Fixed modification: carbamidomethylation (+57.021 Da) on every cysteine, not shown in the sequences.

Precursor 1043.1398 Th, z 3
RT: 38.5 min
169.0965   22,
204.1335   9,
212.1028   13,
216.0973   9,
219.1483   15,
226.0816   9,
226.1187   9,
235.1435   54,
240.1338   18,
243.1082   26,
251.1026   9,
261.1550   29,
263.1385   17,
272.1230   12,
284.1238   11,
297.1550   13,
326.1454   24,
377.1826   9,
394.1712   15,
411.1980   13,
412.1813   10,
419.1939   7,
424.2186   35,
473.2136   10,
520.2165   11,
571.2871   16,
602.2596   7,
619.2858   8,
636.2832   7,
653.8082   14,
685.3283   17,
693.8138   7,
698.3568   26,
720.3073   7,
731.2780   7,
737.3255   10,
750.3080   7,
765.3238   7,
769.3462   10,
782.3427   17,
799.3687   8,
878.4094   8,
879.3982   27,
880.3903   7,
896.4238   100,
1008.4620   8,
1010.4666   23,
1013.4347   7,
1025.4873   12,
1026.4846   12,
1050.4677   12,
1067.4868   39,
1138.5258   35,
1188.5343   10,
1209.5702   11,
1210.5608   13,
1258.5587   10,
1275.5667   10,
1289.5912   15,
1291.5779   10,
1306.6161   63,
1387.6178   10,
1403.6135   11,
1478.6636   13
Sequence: YVNQNYKDYSQFVGDPAAGNPNNFYGGK
Estimated confidence: 99%
Modified residues: none
Formula: C141H195N37O45
Theoretical neutral mass: 3126.4108 Da
Share of listed intensity explained: 77%
Bond coverage: 20 of 27
Taxon: Flavobacterium johnsoniae
Peak identities: PA internal = 169.0965, y2 = 204.1335, NP internal = 212.1028, SQ internal = 216.0973, a2 = 235.1435, PAA internal = 240.1338, NQ internal = 243.1082, YS internal = 251.1026, y3 = 261.1550, b2 = 263.1385, VGD internal = 272.1230, DPA internal = 284.1238, PAAG internal = 297.1550, NPN internal = 326.1454, b3 = 377.1826, PAAGN internal = 411.1980, FVGD internal = 419.1939, y4 = 424.2186, PNNF internal = 473.2136, NQNY internal = 520.2165, y5 = 571.2871, b5-NH3 = 602.2596, b5 = 619.2858, y13^2 = 653.8082, y6 = 685.3283, b6-NH3 = 765.3238, b6 = 782.3427, y7 = 799.3687, y8-NH3 = 879.3982, y8 = 896.4238, y9 = 1010.4666, y10-NH3 = 1050.4677, y10 = 1067.4868, y11 = 1138.5258, b9 = 1188.5343, y12 = 1209.5702, b10 = 1275.5667, y13-NH3 = 1289.5912, y13 = 1306.6161, b11 = 1403.6135, y15 = 1478.6636

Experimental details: Organism: Flavobacterium johnsoniae UW101. Experimental condition: strain: UW101; extract: SDS-PAGE gel bands, trypsin digest. Protease: trypsin. Mass spectrometer used: Orbitrap Fusion Lumos.